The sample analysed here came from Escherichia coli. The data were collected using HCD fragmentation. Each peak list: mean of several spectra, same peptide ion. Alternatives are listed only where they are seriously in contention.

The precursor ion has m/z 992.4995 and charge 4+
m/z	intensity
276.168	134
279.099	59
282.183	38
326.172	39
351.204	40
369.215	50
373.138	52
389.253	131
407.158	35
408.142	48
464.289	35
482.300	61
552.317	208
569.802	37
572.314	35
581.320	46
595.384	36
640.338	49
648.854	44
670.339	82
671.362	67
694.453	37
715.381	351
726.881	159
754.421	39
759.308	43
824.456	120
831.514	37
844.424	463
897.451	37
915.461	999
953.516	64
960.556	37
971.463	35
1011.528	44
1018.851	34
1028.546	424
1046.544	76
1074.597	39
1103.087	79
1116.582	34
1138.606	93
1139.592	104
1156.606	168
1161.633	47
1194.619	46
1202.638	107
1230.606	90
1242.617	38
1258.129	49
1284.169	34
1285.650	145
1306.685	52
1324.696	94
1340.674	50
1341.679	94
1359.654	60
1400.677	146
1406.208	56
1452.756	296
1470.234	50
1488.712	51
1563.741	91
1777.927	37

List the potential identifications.
  LPASILVHENSYQPLDKDALAQYDEQLAEYYLTR (prob. 99%)

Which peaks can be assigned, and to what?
[(276.168, "y_2 +TR"), (389.253, "y_3 +L"), (552.317, "y_4 +Y"), (715.381, "y_5 +Y"), (844.424, "y_6 +E"), (915.461, "y_7 +A"), (1028.546, "y_8 +L"), (1156.606, "y_9 +Q"), (1285.650, "y_10 +E"), (1400.677, "y_11 +D"), (1563.741, "y_12 +Y"), (1258.129, "y_21++"), (282.183, "b_3 +LPA"), (369.215, "b_4 +S"), (482.300, "b_5 +I"), (595.384, "b_6 +L"), (694.453, "b_7 +V"), (831.514, "b_8 +H"), (960.556, "b_9 +E"), (1074.597, "b_10 +N"), (1161.633, "b_11 +S"), (581.320, "b_11++"), (1324.696, "b_12 +Y"), (1452.756, "b_13 +Q"), (726.881, "b_13++"), (1777.927, "b_16 +PLD"), (953.516, "b_17++ +K"), (1046.544, "b_19++ +DA"), (1103.087, "b_20++ +L"), (1138.606, "b_21++ +A"), (1202.638, "b_22++ +Q"), (1284.169, "b_23++ +Y"), (1341.679, "b_24++ +D"), (1406.208, "b_25++ +E"), (1470.234, "b_26++ +Q"), (897.451, "y_7-H2O"), (1011.528, "y_8-NH3"), (569.802, "y_9-H2O++"), (351.204, "b_4-H2O"), (464.289, "b_5-H2O"), (572.314, "b_11-H2O++"), (1306.685, "b_12-H2O"), (279.099, "int YD"), (326.172, "int PLD"), (373.138, "int DEQ"), (407.158, "int QYD"), (408.142, "int YDE"), (640.338, "int PLDKDA")]